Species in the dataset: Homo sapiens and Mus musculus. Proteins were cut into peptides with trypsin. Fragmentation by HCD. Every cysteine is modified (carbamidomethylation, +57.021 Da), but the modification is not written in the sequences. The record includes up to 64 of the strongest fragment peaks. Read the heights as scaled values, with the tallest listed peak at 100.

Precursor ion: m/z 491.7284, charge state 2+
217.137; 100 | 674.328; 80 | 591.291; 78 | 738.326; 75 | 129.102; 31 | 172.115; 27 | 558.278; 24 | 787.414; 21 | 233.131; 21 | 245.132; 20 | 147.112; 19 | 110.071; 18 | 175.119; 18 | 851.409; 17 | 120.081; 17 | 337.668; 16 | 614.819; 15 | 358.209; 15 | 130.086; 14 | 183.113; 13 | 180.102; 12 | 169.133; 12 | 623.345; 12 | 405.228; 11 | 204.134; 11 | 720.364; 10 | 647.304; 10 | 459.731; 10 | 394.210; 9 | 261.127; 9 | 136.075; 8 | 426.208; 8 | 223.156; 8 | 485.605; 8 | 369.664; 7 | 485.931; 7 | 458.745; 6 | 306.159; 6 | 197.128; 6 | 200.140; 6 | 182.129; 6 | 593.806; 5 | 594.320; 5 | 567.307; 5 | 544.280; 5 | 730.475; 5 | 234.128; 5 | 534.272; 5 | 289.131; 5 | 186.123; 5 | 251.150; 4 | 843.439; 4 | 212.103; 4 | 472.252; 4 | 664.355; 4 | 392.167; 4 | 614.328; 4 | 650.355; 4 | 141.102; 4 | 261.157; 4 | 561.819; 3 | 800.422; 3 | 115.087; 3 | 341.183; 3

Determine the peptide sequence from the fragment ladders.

Since the precursor at m/z 491.7284 has charge 2+, its neutral mass is 981.442 Da.

Take water plus a proton (19.018) as the start and read the y series from the C-terminus:
y1 175.119: +156.101 = R
y2 306.159: +131.040 = M
y3 405.228: +99.069 = V
y4 534.272: +129.044 = E
y5 591.291: +57.019 = G
y6 738.326: +147.035 = M(+15.99)
y7 851.409: +113.083 = L/I
MH+ exceeds the last y ion by 131.04, corresponding to M

Reading the b ions from the N-terminus, with a proton (1.007) as the start:
b2 245.132: +244.125 = a mass that would fit F + P, or L/I + M
b3 392.167: +147.035 = M(+15.99)

Peptide matched to the spectrum: MLM(ox)GEVMR, computed mass 981.445 Da. The mass differences alone cannot distinguish L from I.

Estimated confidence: secure, 99%
Matched peaks:
175.119 y1
217.137 a2
245.132 b2
289.131 y2-NH3
306.159 y2
337.668 y6-CH4SO++
369.664 y6++
392.167 b3
394.210 y7-CH4SO++
405.228 y3
426.208 y7++
459.731 precursor-CH4SO++
534.272 y4
591.291 y5
674.328 y6-CH4SO
738.326 y6
787.414 y7-CH4SO
851.409 y7